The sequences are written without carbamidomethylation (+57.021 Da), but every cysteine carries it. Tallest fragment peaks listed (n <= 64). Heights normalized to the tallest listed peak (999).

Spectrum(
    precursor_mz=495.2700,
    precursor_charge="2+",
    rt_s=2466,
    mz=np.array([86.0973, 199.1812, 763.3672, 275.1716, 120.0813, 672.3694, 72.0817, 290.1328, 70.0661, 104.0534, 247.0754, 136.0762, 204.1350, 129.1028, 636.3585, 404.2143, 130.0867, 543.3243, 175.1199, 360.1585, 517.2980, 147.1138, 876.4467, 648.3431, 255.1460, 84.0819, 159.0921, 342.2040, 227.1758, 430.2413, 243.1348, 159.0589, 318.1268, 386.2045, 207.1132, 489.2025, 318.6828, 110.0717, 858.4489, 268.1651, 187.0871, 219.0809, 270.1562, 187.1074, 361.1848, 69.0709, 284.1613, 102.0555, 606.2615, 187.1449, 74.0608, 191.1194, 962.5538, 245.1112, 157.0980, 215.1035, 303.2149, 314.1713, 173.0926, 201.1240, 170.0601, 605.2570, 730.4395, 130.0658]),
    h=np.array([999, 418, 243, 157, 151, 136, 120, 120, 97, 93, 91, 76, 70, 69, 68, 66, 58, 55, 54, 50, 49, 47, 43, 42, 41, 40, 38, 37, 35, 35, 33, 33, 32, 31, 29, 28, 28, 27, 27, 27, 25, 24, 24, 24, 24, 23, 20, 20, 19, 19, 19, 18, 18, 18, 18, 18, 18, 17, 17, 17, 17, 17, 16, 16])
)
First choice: LIDMLEAGK
Reliability: confident, 99%
Explained intensity: 64%
Bonds covered: 8 of 8
Species: Gibberella zeae
Neutral mass: 988.525 Da
Order not shown by the fragments: none
Peaks accounted for: 84.08: K-NH3 immonium; 86.10: L/I immonium; 102.06: E immonium; 104.05: M immonium; 129.10: y1-H2O; 130.09: y1-NH3; 147.11: y1; 187.11: y2-NH3; 199.18: a2; 204.14: y2; 219.08: DM-CO internal; 227.18: b2; 243.13: LE internal; 247.08: DM internal; 275.17: y3; 314.17: LEA internal; 342.20: b3; 360.16: IDM internal; 386.20: y4-H2O; 404.21: y4; 489.20: DMLE internal; 517.30: y5; 648.34: y6; 763.37: y7; 858.45: y8-H2O; 876.45: y8

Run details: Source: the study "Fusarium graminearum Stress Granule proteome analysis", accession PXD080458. Biological source: Fusarium graminearum. Recorded for this sample: extract: stress granule-enriched fraction. Digestion: trypsin. These spectra were measured on Q Exactive.